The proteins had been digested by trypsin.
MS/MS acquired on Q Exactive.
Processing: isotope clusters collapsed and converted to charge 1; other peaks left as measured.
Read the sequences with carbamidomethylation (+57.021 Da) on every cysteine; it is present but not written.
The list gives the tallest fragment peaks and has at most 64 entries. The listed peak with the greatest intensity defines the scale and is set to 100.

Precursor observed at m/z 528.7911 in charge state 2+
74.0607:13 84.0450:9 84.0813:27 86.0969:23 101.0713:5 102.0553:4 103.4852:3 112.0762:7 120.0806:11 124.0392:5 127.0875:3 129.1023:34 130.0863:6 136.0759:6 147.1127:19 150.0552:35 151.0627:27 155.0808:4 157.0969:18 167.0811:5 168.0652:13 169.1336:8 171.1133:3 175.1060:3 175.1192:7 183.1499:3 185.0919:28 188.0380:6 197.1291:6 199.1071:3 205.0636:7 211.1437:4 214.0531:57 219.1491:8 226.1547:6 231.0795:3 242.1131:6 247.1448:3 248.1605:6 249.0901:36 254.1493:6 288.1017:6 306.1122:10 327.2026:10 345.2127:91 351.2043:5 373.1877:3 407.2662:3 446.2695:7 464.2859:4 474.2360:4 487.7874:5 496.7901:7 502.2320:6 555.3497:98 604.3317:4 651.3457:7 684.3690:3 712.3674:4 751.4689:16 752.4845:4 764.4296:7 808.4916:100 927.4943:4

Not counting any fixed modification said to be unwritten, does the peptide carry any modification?
Yes, the peptide carries oxidation on M2.

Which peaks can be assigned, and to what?
147.1127,y1 +K
248.1605,y2 +T
345.2127,y3 +P
555.3497,y5 +PL
751.4689,y7 +PV
808.4916,y8 +G
249.0901,b2 +TM(+15.99)
306.1122,b3 +G
502.2320,b5 +PV
712.3674,b7 +PL
129.1023,y1-H2O
130.0863,y1-NH3
327.2026,y3-H2O
185.0919,b2-CH4SO
231.0795,b2-H2O
242.1131,b3-CH4SO
288.1017,b3-H2O
74.0607,a1
474.2360,a5
496.7901,precursor-CH4SO++
127.0875,int(GP-CO)
155.0808,int(GP)
169.1336,int(PV-CO)
171.1133,int(PT-CO)
183.1499,int(PL-CO)
197.1291,int(PV)
199.1071,int(PT)
205.0636,int(M(+15.99)G)
211.1437,int(PL)
254.1493,int(GPV)
351.2043,int(GPVP)
407.2662,int(PVPL)
84.0813,Imm-K-NH3
86.0969,Imm-L/I

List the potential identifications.
TM(+15.99)GPVPLPTK [99%]

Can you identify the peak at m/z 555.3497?
What appears at m/z 555.3497 is y5, namely the last 5 residues (PLPTK), charge 1+.